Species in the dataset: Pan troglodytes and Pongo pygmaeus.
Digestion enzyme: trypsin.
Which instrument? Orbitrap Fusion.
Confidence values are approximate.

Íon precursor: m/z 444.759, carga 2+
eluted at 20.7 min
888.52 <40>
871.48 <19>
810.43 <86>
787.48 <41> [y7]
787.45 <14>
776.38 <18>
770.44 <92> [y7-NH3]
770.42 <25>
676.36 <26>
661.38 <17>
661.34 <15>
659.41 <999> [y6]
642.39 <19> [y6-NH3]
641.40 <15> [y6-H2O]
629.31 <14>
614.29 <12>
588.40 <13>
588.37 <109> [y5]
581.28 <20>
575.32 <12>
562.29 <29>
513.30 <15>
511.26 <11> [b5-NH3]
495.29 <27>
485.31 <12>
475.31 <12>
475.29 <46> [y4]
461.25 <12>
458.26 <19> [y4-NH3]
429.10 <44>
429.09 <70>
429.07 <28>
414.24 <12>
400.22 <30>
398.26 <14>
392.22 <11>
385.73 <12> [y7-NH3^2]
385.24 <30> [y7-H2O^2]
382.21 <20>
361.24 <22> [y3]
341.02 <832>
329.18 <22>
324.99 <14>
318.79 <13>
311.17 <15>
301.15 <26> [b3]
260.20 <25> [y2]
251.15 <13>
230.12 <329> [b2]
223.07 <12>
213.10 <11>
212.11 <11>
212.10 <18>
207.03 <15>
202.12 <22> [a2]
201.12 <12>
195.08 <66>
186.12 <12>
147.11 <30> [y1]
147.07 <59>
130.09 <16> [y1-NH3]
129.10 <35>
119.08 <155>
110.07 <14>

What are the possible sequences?
- TQALNTLK, 0.99

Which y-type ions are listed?
y1, y2, y3, y4, y5, y6 and y7.